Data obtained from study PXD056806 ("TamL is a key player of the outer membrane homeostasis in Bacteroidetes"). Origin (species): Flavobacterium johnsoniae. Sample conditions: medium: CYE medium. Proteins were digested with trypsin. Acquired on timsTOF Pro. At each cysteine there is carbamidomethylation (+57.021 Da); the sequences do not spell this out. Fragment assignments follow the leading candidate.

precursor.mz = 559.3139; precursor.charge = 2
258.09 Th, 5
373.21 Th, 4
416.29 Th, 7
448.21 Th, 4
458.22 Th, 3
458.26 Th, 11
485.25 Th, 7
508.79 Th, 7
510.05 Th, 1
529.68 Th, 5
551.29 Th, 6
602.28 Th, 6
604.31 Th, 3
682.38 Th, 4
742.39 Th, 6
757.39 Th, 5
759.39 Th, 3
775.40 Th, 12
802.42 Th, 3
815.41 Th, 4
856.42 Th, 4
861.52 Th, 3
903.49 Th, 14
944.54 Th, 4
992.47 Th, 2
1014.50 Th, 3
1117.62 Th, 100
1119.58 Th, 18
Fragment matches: 416.29 is y3 +IKR, 775.40 is y6 +DED, 903.49 is y7 +K, 508.79 is y8 2+ +I, 458.26 is b4, 815.41 is b7 +EDI, 757.39 is y6-H2O, 1117.62 is p
Sequence: TIKDEDIKR (prob. 99%)
Mass error: -0.6 ppm
Intensity explained: 63%
Residues the ladder does not order: E5-D6, K8-R9